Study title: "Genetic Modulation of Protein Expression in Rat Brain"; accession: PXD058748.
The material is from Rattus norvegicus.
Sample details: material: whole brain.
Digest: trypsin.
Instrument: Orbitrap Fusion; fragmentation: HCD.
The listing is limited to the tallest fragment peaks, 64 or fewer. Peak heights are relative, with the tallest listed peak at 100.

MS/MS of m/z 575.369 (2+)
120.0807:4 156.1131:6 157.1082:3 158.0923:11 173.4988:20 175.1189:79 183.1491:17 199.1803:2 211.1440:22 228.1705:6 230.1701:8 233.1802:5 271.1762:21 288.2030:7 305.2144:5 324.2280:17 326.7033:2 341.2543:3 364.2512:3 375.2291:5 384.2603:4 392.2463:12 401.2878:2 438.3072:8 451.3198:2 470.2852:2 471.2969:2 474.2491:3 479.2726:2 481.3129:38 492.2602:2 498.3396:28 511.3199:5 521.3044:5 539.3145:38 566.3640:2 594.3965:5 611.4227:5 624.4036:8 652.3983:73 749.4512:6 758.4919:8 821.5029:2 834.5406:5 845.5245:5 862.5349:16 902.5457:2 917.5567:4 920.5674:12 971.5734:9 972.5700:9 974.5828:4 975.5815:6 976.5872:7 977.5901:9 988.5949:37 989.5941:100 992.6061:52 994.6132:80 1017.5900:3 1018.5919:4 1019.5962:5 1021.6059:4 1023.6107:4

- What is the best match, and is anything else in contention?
  [TMTpro]-SFLPLLR - 99%

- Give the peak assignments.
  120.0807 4 imm(F)
156.1131 6 ?
157.1082 3 y1-18
158.0923 11 y1-17
173.4988 20 ?
175.1189 79 y1
183.1491 17 int. LP-28
199.1803 2 ?
211.1440 22 int. LP
228.1705 6 ?
230.1701 8 ?
233.1802 5 ?
271.1762 21 y2-17
288.2030 7 y2
305.2144 5 tag ion
324.2280 17 int. LPL
326.7033 2 ?
341.2543 3 ?
364.2512 3 a1
375.2291 5 ?
384.2603 4 y3-17
392.2463 12 b1
401.2878 2 y3
438.3072 8 ?
451.3198 2 ?
470.2852 2 ?
471.2969 2 int. FLPL
474.2491 3 ?
479.2726 2 ?
481.3129 38 y4-17
492.2602 2 ?
498.3396 28 y4
511.3199 5 a2
521.3044 5 b2-18
539.3145 38 b2
566.3640 2 precursor-18^2+
594.3965 5 y5-17
611.4227 5 y5
624.4036 8 a3
652.3983 73 b3
749.4512 6 b4
758.4919 8 y6
821.5029 2 ?
834.5406 5 a5
845.5245 5 ?
862.5349 16 b5
902.5457 2 ?
917.5567 4 ?
920.5674 12 ?
971.5734 9 ?
972.5700 9 ?
974.5828 4 ?
975.5815 6 ?
976.5872 7 ?
977.5901 9 ?
988.5949 37 ?
989.5941 100 ?
992.6061 52 ?
994.6132 80 ?
1017.5900 3 ?
1018.5919 4 ?
1019.5962 5 ?
1021.6059 4 ?
1023.6107 4 ?

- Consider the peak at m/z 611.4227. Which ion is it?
  That's y5 at m/z 611.4227, in other words the last 5 residues (LPLLR), charge 1+.

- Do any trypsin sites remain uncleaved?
  The peptide contains none.

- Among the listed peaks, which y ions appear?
  y1, y2, y3, y4, y5 and y6.